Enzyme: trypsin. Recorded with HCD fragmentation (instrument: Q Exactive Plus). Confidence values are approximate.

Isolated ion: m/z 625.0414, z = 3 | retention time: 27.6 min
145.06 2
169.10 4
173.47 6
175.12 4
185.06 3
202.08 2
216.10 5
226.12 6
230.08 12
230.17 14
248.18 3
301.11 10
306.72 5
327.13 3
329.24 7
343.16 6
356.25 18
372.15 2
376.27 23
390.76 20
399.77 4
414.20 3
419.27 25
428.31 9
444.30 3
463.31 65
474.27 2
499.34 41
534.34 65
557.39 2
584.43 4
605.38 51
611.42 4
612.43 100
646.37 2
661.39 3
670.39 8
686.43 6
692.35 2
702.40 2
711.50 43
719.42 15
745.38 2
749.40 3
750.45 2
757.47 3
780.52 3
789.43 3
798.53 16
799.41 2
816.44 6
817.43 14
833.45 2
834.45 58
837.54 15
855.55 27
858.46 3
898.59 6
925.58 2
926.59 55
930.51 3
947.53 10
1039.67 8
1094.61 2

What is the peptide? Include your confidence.
[+229.1629]-VVAIVSGALN[+0.9840]NAASK[+229.1629] - 0.95

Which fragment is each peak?
- 376.27: y1
- 463.31: y2
- 534.34: y3
- 605.38: y4
- 719.42: y5
- 834.45: y6
- 947.53: y7
- 474.27: y7²⁺
- 329.24: b1
- 428.31: b2
- 499.34: b3
- 612.43: b4
- 711.50: b5
- 798.53: b6
- 855.55: b7
- 926.59: b8
- 1039.67: b9
- 702.40: y5-NH3
- 816.44: y6-H2O
- 817.43: y6-NH3
- 930.51: y7-NH3
- 780.52: b6-H2O
- 837.54: b7-H2O
- 584.43: a4
- 898.59: a8
- 145.06: int(SG)
- 202.08: int(N[+0.9840]N-CO)
- 216.10: int(SGA)
- 230.08: int(N[+0.9840]N)
- 301.11: int(N[+0.9840]NA)
- 343.16: int(LN[+0.9840]N)
- 372.15: int(N[+0.9840]NAA)
- 414.20: int(ALN[+0.9840]N)
- 230.17: tag ion

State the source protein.
serine--tRNA ligase (CTHT_0028030, G0S7G2, Chaetomium thermophilum), residues 316 to 330.

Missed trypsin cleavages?
Missed sites: 0.

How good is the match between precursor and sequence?
Using the theoretical m/z of 625.0435, one obtains an error of -3.3 ppm.